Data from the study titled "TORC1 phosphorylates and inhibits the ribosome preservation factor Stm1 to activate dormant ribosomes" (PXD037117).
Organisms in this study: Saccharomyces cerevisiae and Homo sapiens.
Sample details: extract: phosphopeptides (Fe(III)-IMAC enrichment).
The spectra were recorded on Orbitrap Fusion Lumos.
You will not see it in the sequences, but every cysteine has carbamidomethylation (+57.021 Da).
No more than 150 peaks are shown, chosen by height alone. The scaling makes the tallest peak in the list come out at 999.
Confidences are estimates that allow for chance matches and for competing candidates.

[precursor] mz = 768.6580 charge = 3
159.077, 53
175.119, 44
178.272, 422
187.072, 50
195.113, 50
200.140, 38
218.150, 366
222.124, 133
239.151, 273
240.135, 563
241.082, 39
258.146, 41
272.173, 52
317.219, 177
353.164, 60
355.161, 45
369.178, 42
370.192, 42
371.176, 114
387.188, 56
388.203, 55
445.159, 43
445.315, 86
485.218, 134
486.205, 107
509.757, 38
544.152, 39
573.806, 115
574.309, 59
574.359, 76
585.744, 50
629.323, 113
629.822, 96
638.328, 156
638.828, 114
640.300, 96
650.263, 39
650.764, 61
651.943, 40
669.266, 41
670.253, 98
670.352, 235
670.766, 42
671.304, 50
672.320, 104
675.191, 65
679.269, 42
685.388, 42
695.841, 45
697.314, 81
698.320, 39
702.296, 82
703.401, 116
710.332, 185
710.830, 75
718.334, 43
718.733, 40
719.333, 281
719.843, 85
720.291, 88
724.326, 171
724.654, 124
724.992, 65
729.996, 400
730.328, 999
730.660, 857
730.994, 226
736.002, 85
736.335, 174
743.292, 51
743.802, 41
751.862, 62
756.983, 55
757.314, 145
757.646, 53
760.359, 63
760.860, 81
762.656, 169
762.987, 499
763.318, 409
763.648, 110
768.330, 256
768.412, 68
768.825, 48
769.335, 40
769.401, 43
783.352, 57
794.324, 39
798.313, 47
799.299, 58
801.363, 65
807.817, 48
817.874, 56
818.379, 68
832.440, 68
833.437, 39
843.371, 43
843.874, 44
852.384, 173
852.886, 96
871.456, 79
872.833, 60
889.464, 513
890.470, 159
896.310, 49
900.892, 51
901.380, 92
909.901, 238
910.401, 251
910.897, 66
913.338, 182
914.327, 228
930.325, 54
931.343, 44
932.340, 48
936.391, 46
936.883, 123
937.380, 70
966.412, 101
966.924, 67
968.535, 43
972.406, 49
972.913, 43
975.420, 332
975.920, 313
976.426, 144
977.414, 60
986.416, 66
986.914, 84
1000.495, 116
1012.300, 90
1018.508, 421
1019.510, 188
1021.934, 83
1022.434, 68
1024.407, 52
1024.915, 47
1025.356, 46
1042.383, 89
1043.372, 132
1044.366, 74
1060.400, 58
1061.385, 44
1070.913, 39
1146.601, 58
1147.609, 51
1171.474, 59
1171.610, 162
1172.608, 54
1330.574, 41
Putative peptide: QKMDS(ph)DEDEKEGEEEKVAK
Match probability: 99%
Modified residues: phosphorylation on S5
Molecular formula: C89H147N24O43PS
Calculated mass: 2302.9512 Da
Residues the ladder does not order: Q1-K2, A18-K19
Marked peaks: 159.077: internal-EG-CO, 187.072: internal-EG, 200.140: y2-H2O, 218.150: y2, 239.151: b2-H2O, 240.135: b2-NH3, 258.146: internal-EK, 317.219: y3, 369.178: internal-EKE-H2O, 370.192: b3-H2O, 371.176: b3-NH3, 387.188: internal-EKE, 388.203: b3, 445.159: internal-EGEE, 445.315: y4, 485.218: b4-H2O, 486.205: b4-NH3, 509.757: y9²⁺, 573.806: y10²⁺, 574.309: y10²⁺ M+1, 574.359: y5, 629.323: y11-H2O²⁺, 629.822: y11-H2O²⁺ M+1, 638.328: y11²⁺, 638.828: y11²⁺ M+1, 685.388: y6-H2O, 695.841: y12²⁺, 703.401: y6, 736.002: precursor-H3PO4³⁺, 736.335: precursor-H3PO4³⁺ M+1, 760.359: y13²⁺, 760.860: y13²⁺ M+1, 762.656: precursor-H2O³⁺, 762.987: precursor-NH3³⁺, 763.318: precursor-NH3³⁺ M+1, 763.648: precursor-NH3³⁺ M+2, 817.874: y14²⁺, 818.379: y14²⁺ M+1, 832.440: y7, 833.437: y7 M+1, 852.384: y15-H3PO4²⁺, 852.886: y15-H3PO4²⁺ M+1, 871.456: y8-H2O, 889.464: y8, 890.470: y8 M+1, 901.380: y15²⁺, 909.901: y16-H3PO4²⁺, 910.401: y16-H3PO4²⁺ M+1, 910.897: y16-H3PO4²⁺ M+2, 930.325: b15²⁺, 931.343: b8-H3PO4, 932.340: b8-H3PO4 M+1, 975.420: y17-H3PO4²⁺, 975.920: y17-H3PO4²⁺ M+1, 976.426: y17-H3PO4²⁺ M+2, 1000.495: y9-H2O, 1012.300: b8-NH3, 1018.508: y9, 1019.510: y9 M+1, 1024.407: y17²⁺, 1024.915: y17²⁺ M+1, 1060.400: b9-H3PO4, 1070.913: b18-NH3²⁺, 1146.601: y10, 1147.609: y10 M+1